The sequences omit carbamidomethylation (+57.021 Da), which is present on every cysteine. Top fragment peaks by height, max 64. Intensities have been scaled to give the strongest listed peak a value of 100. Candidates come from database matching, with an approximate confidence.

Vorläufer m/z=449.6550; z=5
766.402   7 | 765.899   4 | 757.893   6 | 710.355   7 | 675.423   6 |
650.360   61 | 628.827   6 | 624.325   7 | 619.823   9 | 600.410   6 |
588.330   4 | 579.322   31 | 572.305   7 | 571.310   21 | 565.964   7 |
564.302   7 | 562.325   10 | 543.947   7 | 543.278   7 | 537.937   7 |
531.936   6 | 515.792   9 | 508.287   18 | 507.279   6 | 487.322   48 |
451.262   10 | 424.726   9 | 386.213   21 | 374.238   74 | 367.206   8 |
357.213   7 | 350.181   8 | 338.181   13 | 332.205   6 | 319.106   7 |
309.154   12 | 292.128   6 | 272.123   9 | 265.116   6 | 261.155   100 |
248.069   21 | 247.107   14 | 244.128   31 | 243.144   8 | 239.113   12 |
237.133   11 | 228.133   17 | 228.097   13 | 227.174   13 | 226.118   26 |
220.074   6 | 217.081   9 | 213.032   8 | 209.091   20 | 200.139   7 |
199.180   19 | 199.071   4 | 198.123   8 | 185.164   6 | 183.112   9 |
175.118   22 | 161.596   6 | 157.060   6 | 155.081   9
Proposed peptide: KTHVILHSNQKDENLLINK
Match probability: 0.90
Mods: none
Formula: C98H166N30O30
Mass error: +0.0 ppm
Matched intensity: 39%
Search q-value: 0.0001
Protein: Calreticulin (PHATRDRAFT_41172, B7GDH4)
Species: Phaeodactylum tricornutum
Stretches of unproven order: K1-H3, V4-N9, Q10-E13, N18-K19
Peak identities:
* 243.14 = y2-H2O
* 244.13 = y2-NH3
* 261.16 = y2
* 338.18 = internal THV
* 350.18 = b3-NH3
* 357.21 = y3-NH3
* 367.21 = b3
* 374.24 = y3
* 487.32 = y4
* 507.28 = b9-NH3^2+
* 515.79 = b9^2+
* 571.31 = b10-NH3^2+
* 600.41 = y5
* 675.42 = b6-NH3
* 765.90 = b13^2+
* 766.40 = b13^2+ isotope
Looks chimeric with: SCAAGYIR, 2+, precursor 449.22. Ions: y1 175.12, b2 248.07, b3 319.11, y3 451.26, y4 508.29, y5 579.32, y6 650.36

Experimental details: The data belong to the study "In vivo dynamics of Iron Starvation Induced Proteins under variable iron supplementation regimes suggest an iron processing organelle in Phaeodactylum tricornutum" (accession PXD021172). The sample comes from Phaeodactylum tricornutum. Protease used: trypsin. Which instrument? Q Exactive Plus.